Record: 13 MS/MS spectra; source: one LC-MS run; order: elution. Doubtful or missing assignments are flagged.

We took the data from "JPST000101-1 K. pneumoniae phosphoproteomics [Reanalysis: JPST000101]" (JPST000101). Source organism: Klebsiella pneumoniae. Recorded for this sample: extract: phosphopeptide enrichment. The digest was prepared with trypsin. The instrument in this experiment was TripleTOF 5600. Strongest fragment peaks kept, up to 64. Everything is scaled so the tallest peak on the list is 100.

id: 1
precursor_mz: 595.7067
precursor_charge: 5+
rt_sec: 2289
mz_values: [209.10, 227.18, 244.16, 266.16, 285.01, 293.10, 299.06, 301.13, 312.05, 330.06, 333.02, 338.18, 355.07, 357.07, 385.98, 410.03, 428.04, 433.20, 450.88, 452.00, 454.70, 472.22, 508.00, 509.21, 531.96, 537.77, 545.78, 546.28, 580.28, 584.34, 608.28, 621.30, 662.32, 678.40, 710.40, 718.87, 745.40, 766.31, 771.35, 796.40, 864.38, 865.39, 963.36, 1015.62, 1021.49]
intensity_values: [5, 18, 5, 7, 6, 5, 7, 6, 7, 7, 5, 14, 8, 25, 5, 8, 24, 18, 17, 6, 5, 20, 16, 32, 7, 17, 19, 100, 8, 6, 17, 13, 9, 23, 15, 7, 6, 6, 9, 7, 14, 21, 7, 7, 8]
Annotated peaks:
m/z 710.40: y14 2+
m/z 509.21: b5
m/z 608.28: b6 +V
m/z 771.35: b7 +Y
m/z 454.70: b8 2+ +H
m/z 1021.49: b9 +I
m/z 678.40: y14-CH4SO 2+
Proposed sequence: HGGQEVYHIHM[+15.9949]HLLGGRPLGPM[+15.9949]LAHKG
Assignment confidence: 0.60
Precursor neutral mass: 2973.497 Da

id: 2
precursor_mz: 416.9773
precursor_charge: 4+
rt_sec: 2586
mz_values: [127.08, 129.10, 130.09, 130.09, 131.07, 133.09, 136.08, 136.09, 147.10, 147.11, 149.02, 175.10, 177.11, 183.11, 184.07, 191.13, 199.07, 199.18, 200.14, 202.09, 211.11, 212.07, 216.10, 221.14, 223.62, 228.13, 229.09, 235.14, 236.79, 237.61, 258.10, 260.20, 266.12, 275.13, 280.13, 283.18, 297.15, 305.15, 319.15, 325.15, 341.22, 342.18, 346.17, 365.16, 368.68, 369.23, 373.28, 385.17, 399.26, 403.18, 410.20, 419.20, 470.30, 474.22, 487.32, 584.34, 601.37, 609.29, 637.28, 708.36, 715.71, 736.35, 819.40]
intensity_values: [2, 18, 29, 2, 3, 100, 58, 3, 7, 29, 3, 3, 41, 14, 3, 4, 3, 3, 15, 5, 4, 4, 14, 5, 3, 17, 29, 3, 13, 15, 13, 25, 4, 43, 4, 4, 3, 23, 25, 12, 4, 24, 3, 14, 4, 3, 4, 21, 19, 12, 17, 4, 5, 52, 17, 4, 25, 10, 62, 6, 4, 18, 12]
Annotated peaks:
m/z 147.11: y1 +K
m/z 260.20: y2 +I
m/z 373.28: y3 +L
m/z 487.32: y4 +N
m/z 601.37: y5 +N
m/z 275.13: b2 +HH
m/z 403.18: b3 +Q
m/z 202.09: b3 2+
m/z 474.22: b4 +A
m/z 237.61: b4 2+
m/z 637.28: b5 +Y
m/z 319.15: b5 2+
m/z 736.35: b6 +V
m/z 368.68: b6 2+
m/z 419.20: b7 2+ +T
m/z 129.10: y1-H2O
m/z 130.09: y1-NH3
m/z 470.30: y4-NH3
m/z 584.34: y5-NH3
m/z 385.17: b3-H2O
m/z 819.40: b7-H2O
m/z 410.20: b7-H2O 2+
m/z 609.29: a5
m/z 200.14: internal NL-CO
m/z 216.10: internal TN
m/z 228.13: internal NL
m/z 229.09: internal NN
m/z 266.12: internal HQ
m/z 341.22: internal NLI
m/z 342.18: internal NLN
m/z 136.08: imm(Y)
Proposed sequence: HHQAYVTNLNNLIK
Assignment confidence: 0.99
Mass error: +0.4 ppm; Intensity explained: 65%; Precursor neutral mass: 1663.880 Da

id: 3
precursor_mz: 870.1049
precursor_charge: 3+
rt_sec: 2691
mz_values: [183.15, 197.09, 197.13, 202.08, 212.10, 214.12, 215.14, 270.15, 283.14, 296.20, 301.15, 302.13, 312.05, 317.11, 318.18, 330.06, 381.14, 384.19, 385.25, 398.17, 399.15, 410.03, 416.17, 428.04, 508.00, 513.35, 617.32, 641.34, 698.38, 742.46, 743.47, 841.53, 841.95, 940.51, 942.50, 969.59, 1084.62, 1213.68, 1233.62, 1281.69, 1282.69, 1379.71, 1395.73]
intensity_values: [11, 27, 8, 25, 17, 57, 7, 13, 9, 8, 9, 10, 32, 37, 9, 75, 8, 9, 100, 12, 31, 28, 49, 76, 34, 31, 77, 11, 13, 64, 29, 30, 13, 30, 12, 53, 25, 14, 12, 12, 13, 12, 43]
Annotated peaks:
m/z 385.25: y3 +PLR
m/z 513.35: y4 +K
m/z 742.46: y6 +TQ
m/z 841.53: y7 +V
m/z 969.59: y8 +Q
m/z 1084.62: y9 +D
m/z 214.12: b2 +VN
m/z 301.15: b3 +S
m/z 416.17: b4 +D
m/z 1281.69: y11-H3PO4
m/z 641.34: y11-H3PO4 2+
m/z 1395.73: y12-H3PO4
m/z 698.38: y12-H3PO4 2+
m/z 841.95: y15-H3PO4 2+
m/z 197.09: b2-NH3
m/z 283.14: b3-H2O
m/z 398.17: b4-H2O
m/z 399.15: b4-NH3
m/z 197.13: internal LT-H2O
m/z 202.08: internal NS
m/z 215.14: internal LT
m/z 302.13: internal SDV
m/z 317.11: internal NSD
m/z 1282.69: y11-H3PO4 isotope
Proposed sequence: VNSDVLTVSTVNS[+79.9663]QDQVTQKPLR
Assignment confidence: 0.99
Mass error: +0.9 ppm; Intensity explained: 58%; Species: Klebsiella pneumoniae; Precursor neutral mass: 2607.293 Da

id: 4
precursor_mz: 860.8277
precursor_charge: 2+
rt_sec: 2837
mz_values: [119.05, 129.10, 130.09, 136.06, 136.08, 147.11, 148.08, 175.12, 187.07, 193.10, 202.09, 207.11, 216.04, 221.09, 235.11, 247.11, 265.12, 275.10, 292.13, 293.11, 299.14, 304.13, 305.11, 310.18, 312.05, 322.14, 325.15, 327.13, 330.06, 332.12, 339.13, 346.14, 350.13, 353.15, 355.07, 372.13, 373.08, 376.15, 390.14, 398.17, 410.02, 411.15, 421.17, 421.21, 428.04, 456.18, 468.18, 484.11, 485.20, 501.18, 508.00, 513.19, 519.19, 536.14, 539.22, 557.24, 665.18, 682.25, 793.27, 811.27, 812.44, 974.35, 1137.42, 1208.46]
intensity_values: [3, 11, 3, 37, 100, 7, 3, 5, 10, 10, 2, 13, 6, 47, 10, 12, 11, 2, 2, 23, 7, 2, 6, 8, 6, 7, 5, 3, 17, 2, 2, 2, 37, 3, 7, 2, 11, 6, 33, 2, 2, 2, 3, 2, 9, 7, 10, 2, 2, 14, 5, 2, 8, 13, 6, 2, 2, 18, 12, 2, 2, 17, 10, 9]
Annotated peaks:
m/z 147.11: y1 +K
m/z 390.14: y2 +Y[+79.9663]
m/z 519.19: y3 +E
m/z 682.25: y4 +Y
m/z 974.35: y6 +YE
m/z 1137.42: y7 +Y
m/z 1208.46: y8 +A
m/z 221.09: b2 +YG
m/z 350.13: b3 +E
m/z 513.19: b4 +Y
m/z 129.10: y1-H2O
m/z 130.09: y1-NH3
m/z 372.13: y2-H2O
m/z 501.18: y3-H2O
m/z 793.27: y5-H2O
m/z 332.12: b3-H2O
m/z 193.10: a2
m/z 322.14: a3
m/z 485.20: a4
m/z 187.07: internal GE
m/z 207.11: internal YA-CO
m/z 235.11: internal YA
m/z 265.12: internal EY-CO
m/z 275.10: internal EY-H2O
m/z 293.11: internal EY
m/z 299.14: internal YY-CO
m/z 327.13: internal YY
m/z 355.07: internal EY[+79.9663]-H2O
m/z 373.08: internal EY[+79.9663]
m/z 398.17: internal YAY
m/z 456.18: internal YYE
m/z 536.14: internal YEY[+79.9663]
m/z 665.18: internal EYEY[+79.9663]
m/z 136.08: imm(Y)
m/z 216.04: imm(Y(ph))
Proposed sequence: YGEYAYYEYEY[+79.9663]K
Assignment confidence: 0.99
Mass error: +1.5 ppm; Intensity explained: 74%; Precursor neutral mass: 1719.641 Da

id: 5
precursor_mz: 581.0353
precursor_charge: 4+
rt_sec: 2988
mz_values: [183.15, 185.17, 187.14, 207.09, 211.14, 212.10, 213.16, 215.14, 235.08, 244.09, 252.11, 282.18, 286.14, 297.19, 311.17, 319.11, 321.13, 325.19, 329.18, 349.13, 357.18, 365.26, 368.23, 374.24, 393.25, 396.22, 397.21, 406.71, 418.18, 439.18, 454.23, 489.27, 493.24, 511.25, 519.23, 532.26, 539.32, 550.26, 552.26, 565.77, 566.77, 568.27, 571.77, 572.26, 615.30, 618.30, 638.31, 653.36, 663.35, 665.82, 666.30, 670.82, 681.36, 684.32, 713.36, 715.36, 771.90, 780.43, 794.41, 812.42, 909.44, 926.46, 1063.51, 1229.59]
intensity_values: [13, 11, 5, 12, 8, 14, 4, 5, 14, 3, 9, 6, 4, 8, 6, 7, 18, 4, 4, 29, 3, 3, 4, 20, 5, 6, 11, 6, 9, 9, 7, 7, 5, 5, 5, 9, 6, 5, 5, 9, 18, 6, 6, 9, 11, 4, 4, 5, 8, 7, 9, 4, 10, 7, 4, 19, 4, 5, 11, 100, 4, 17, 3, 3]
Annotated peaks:
m/z 374.24: y4
m/z 489.27: y5 +D
m/z 715.36: y7 +PE
m/z 812.42: y8 +P
m/z 406.71: y8 2+
m/z 926.46: y9 +N
m/z 1063.51: y10 +H
m/z 532.26: y10 2+
m/z 212.10: b3 +GGP
m/z 325.19: b4 +L
m/z 396.22: b5 +A
m/z 511.25: b6 +D
m/z 568.27: b7 +G
m/z 681.36: b8 +I
m/z 780.43: b9 +V
m/z 794.41: y8-H2O
m/z 566.77: y11-H3PO4 2+
m/z 1229.59: y12-H3PO4
m/z 615.30: y12-H3PO4 2+
m/z 665.82: y13-H3PO4 2+
m/z 771.90: y15-H3PO4 2+
m/z 493.24: b6-H2O
m/z 550.26: b7-H2O
m/z 663.35: b8-H2O
m/z 297.19: a4
m/z 368.23: a5
m/z 653.36: a8
m/z 183.15: internal PL-CO
m/z 185.17: internal IV-CO
m/z 187.14: internal IT-CO
m/z 211.14: internal PL
m/z 213.16: internal IV
m/z 215.14: internal IT
m/z 244.09: internal ADG
m/z 252.11: internal HN
m/z 282.18: internal PLA
m/z 286.14: internal DGI
m/z 357.18: internal LADG
m/z 397.21: internal PLAD
m/z 439.18: internal PPED
m/z 454.23: internal PLADG
Proposed sequence: GGPLADGIVITPS[+79.9663]HNPPEDGGIK
Assignment confidence: 0.80
Other candidates: GGPLADGIVIT[+79.9663]PSHNPPEDGGIK (0.20)
Precursor neutral mass: 2320.112 Da

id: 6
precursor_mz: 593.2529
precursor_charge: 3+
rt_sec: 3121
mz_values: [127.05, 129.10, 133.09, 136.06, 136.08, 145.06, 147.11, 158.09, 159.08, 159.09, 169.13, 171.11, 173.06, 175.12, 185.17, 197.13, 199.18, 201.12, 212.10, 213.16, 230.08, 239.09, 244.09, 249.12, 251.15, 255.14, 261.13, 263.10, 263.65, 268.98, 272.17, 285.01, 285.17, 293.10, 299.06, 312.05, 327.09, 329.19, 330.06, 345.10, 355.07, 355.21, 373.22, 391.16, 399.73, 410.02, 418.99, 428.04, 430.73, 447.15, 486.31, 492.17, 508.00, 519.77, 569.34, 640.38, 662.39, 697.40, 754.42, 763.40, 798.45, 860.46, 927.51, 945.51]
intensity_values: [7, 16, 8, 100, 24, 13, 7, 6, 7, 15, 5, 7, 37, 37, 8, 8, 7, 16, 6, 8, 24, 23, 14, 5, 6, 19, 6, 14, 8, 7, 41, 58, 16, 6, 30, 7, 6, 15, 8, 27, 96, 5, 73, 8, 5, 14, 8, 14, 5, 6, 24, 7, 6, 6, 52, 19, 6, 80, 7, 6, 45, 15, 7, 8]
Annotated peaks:
m/z 175.12: y1 +R
m/z 272.17: y2 +P
m/z 373.22: y3 +T
m/z 486.31: y4 +I
m/z 173.06: b2 +DG
m/z 230.08: b3 +G
m/z 345.10: b4 +D
m/z 492.17: b5 +F
m/z 158.09: y1-NH3
m/z 255.14: y2-NH3
m/z 355.21: y3-H2O
m/z 569.34: y5-H3PO4
m/z 285.17: y5-H3PO4 2+
m/z 640.38: y6-H3PO4
m/z 697.40: y7-H3PO4
m/z 798.45: y8-H3PO4
m/z 399.73: y8-H3PO4 2+
m/z 945.51: y9-H3PO4
m/z 327.09: b4-H2O
m/z 145.06: a2
m/z 159.08: internal TG
m/z 244.09: internal DQ
m/z 249.12: internal FT
m/z 263.10: internal DF
m/z 391.16: internal FDQ
Proposed sequence: DGGDFDQFTGAT[+79.9663]ITPR
Assignment confidence: 0.98
Mass error: +0.7 ppm; Intensity explained: 49%; Precursor neutral mass: 1776.737 Da

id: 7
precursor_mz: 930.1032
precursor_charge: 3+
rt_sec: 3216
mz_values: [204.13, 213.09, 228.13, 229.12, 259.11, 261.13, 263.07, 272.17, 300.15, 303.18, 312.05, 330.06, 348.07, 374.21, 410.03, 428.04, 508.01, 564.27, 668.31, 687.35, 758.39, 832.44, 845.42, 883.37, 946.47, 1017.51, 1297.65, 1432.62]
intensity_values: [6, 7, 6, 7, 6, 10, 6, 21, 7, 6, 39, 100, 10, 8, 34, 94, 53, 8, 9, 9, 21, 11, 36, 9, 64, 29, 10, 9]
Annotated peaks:
m/z 303.18: y2 +QR
m/z 374.21: y3 +A
m/z 687.35: y6 +QNA
m/z 758.39: y7 +A
m/z 845.42: y8 +S
m/z 946.47: y9 +T
m/z 1017.51: y10 +A
Proposed sequence: YSTAM[+15.9949]LNVISEGLDM[+15.9949]NATSAQNAAQR
Assignment confidence: 0.90
Mass error: +2.7 ppm; Intensity explained: 27%; Precursor neutral mass: 2787.288 Da

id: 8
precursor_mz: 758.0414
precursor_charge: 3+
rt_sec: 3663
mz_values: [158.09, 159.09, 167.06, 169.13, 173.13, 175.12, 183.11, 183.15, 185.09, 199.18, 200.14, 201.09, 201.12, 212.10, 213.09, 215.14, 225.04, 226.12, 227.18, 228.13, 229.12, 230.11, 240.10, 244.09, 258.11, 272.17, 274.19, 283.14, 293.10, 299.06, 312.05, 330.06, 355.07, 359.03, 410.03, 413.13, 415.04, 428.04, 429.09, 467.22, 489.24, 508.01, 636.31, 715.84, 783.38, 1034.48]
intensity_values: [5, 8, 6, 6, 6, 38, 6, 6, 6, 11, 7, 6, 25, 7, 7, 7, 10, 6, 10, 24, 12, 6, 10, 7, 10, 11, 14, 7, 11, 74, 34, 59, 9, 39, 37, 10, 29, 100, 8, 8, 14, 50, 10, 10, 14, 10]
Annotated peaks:
m/z 175.12: y1 +R
m/z 489.24: y4 +ANE
m/z 636.31: y5 +F
m/z 783.38: y6 +F
m/z 1034.48: y8 +NH
m/z 258.11: b2 +QE
m/z 158.09: y1-NH3
m/z 240.10: b2-H2O
m/z 467.22: b4-H2O
m/z 230.11: a2
Proposed sequence: QELNLLNAQDVNHFFANER
Assignment confidence: 0.90
Mass error: -0.4 ppm; Intensity explained: 15%; Precursor neutral mass: 2271.102 Da

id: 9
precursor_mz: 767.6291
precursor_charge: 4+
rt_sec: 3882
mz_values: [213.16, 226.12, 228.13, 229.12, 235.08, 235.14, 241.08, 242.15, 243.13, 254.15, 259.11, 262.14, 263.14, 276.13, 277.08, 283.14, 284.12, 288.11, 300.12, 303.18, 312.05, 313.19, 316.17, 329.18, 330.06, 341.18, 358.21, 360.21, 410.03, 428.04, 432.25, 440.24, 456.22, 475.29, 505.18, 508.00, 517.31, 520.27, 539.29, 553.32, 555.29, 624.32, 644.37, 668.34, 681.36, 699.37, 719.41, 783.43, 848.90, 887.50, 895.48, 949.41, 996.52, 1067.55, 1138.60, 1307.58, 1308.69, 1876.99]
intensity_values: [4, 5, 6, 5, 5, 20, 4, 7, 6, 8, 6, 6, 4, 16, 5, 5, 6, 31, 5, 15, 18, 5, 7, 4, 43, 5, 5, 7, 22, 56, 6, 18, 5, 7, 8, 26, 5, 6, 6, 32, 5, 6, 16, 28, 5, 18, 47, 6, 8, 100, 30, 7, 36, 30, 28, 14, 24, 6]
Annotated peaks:
m/z 303.18: y2 +QR
m/z 440.24: y3 +H
m/z 553.32: y4 +I
m/z 668.34: y5 +D
m/z 895.48: y7 +QV
m/z 996.52: y8 +T
m/z 1067.55: y9 +A
m/z 1138.60: y10 +A
m/z 1308.69: y12 +GL
m/z 213.16: b2 +IV
m/z 949.41: b8-H2O
m/z 228.13: internal GIG
m/z 242.15: internal GLA
m/z 313.19: internal GLAA
m/z 329.18: internal AEK
Proposed sequence: IVDDM[+15.9949]FETMYAEKGIGLAATQVDIHQR
Assignment confidence: 0.60
Other candidates: IVDDMFETM[+15.9949]YAEKGIGLAATQVDIHQR (0.25)
Species: Klebsiella pneumoniae; Precursor neutral mass: 3066.487 Da

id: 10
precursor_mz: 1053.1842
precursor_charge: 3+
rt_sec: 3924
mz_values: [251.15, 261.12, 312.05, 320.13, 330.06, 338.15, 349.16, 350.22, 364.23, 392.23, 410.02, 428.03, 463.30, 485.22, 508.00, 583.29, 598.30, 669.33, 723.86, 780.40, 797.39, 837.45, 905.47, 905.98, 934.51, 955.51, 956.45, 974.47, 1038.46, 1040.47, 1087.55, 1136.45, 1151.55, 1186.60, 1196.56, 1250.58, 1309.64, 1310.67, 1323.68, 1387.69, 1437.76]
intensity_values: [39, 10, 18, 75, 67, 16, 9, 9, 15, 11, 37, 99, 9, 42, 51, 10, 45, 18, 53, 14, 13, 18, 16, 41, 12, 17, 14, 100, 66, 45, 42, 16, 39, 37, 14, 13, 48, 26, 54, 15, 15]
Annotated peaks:
m/z 1136.45: y10
m/z 338.15: b3 +HAE
m/z 485.22: b4 +F
m/z 598.30: b5 +L
m/z 669.33: b6 +A
m/z 797.39: b7 +Q
m/z 1040.47: b9 +QD
m/z 1196.56: b11 +GV
m/z 1309.64: b12 +I
m/z 723.86: b13 2+ +H
m/z 780.40: b14 2+ +L
m/z 905.47: b16 2+ +LH
m/z 1038.46: y10-H3PO4
m/z 1151.55: y11-H3PO4
m/z 1387.69: y13-H3PO4
m/z 320.13: b3-H2O
m/z 251.15: internal IH
m/z 350.22: internal VIH
m/z 364.23: internal IHL
m/z 463.30: internal VIHL
Proposed sequence: HAEFLAQQDGVIHLLHVLPGSAS[+79.9663]FTM[+15.9949]SR
Assignment confidence: 0.35
Other candidates: HAEFLAQQDGVIHLLHVLPGS[+79.9663]ASFTM[+15.9949]SR (0.25); HAEFLAQQDGVIHLLHVLPGSASFTM[+15.9949]S[+79.9663]R (0.25); HAEFLAQQDGVIHLLHVLPGSASFT[+79.9663]M[+15.9949]SR (0.15)
Precursor neutral mass: 3156.531 Da

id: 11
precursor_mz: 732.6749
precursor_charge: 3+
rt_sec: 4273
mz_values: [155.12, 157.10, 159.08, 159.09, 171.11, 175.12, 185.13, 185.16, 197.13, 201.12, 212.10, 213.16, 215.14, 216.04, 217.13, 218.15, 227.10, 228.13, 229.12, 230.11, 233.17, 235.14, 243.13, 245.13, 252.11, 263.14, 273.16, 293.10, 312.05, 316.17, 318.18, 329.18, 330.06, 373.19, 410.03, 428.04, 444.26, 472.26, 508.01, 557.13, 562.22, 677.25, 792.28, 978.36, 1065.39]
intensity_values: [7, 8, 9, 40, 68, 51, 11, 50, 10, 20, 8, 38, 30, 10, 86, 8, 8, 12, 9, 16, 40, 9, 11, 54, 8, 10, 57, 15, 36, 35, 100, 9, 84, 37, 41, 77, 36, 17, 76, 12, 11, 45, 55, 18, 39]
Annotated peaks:
m/z 218.15: y2 +AK
m/z 562.22: y4 +Y[+79.9663]T
m/z 677.25: y5 +D
m/z 792.28: y6 +D
m/z 978.36: y7 +W
m/z 1065.39: y8 +S
m/z 171.11: b2 +AV
m/z 318.18: b3 +F
m/z 201.12: y2-NH3
m/z 228.13: internal AGV
m/z 316.17: internal PFA
m/z 329.18: internal VTQ
m/z 373.19: internal PFAG
m/z 472.26: internal PFAGV
m/z 159.09: imm(W)
m/z 216.04: imm(Y(ph))
Proposed sequence: AVFIPFAGVTQSWDDY[+79.9663]TAK
Assignment confidence: 0.90
Mass error: +2.4 ppm; Intensity explained: 37%; Species: Klebsiella pneumoniae; Precursor neutral mass: 2195.003 Da

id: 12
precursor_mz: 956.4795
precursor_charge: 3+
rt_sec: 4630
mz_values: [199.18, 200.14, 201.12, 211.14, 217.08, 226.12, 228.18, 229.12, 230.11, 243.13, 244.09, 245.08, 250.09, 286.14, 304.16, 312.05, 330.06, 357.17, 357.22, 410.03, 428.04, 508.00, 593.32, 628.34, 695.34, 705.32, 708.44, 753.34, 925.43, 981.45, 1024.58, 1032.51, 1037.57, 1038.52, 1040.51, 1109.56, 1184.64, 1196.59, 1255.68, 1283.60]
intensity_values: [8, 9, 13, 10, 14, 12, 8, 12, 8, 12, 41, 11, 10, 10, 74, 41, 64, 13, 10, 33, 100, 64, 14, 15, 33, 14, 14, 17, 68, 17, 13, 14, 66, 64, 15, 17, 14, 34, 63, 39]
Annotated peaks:
m/z 304.16: y2 +ER
m/z 695.34: y5 +YLD
m/z 925.43: y7 +TE
m/z 1038.52: y8 +I
m/z 1109.56: y9 +A
m/z 1196.59: y10 +S
m/z 1283.60: y11 +S
m/z 708.44: b6
m/z 1037.57: b9 +VDD
m/z 1184.64: b10 +F
m/z 1255.68: b11 +A
m/z 628.34: b11 2+
m/z 228.18: a2
m/z 201.12: internal LS
m/z 211.14: internal PL
m/z 217.08: internal SE
m/z 229.12: internal EV
m/z 243.13: internal LE
m/z 245.08: internal DE
Proposed sequence: RVPLLEVDDFALSESSAITEYLDER
Assignment confidence: 0.90
Mass error: -2.4 ppm; Intensity explained: 53%; Precursor neutral mass: 2866.417 Da

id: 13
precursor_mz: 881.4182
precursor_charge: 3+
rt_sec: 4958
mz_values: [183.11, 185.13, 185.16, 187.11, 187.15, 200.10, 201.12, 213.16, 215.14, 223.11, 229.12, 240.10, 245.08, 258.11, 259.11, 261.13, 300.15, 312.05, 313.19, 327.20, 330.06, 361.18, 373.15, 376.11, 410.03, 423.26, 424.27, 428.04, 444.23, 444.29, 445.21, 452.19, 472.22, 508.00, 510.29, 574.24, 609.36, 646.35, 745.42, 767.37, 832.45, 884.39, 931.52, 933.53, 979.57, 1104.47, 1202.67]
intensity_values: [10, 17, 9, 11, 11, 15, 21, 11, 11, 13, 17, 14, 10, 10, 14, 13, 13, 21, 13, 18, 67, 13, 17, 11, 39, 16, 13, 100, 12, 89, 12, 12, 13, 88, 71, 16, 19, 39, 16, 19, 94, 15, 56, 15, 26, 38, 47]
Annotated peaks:
m/z 423.26: y3 +YLK
m/z 510.29: y4 +S
m/z 609.36: y5 +V
m/z 261.13: b2 +YP
m/z 884.39: b7
m/z 1104.47: b9 +YG
Proposed sequence: YPAFEEFYGMEDAIEQIVSYLK
Assignment confidence: 0.90
Mass error: +1.1 ppm; Intensity explained: 14%; Precursor neutral mass: 2641.233 Da
Looks chimeric with: IAQFNVVSEAHNEGTIVSVSDGVIR (3+), giving b2 185.13, b3 313.19, y4 444.29, y6 646.35, y7 745.42, y8 832.45, y9 931.52